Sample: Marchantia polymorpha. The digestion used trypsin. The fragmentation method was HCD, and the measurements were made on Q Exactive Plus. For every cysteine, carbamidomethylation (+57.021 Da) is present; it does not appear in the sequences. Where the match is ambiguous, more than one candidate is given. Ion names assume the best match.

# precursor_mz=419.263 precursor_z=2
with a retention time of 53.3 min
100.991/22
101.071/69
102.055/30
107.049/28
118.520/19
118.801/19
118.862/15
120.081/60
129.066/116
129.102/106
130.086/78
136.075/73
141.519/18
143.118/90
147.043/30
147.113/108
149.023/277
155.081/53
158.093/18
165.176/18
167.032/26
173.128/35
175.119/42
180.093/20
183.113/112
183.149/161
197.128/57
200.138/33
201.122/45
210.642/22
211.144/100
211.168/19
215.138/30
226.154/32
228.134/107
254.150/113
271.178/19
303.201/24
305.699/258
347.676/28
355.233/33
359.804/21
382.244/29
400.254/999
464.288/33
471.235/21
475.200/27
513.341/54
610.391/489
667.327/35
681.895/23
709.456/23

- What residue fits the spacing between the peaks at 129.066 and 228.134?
  Gap of 99.068 observed, consistent with residue mass 99.068 for valine (V).

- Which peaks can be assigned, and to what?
  400.254 y4, 610.391 y6, 305.699 y6++, 183.149 internal-PI-CO, 129.066 b2, 254.150 internal-PGV, 147.113 y1, 228.134 b3, 129.102 y1-H2O, 211.144 internal-PI, 130.086 y1-NH3, 101.071 a2, 197.128 internal-VP, 513.341 y5, 155.081 internal-PG, 464.288 internal-PIPGV, 355.233 y7++, 200.138 a3, 382.244 y4-H2O, 303.201 y3, 709.456 y7

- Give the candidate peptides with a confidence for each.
  GAVPIPGVK, 99%

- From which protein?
  NADP-dependent oxidoreductase domain-containing protein (AXG93_2931s1290, A0A176VYB2), residues 389 to 397.

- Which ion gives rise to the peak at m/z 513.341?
  The ion at m/z 513.341 is y5, corresponding to the last 5 residues (IPGVK), charge 1+.

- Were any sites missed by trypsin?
  It has none.

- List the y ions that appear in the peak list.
  y1, y3, y4, y5, y6 and y7.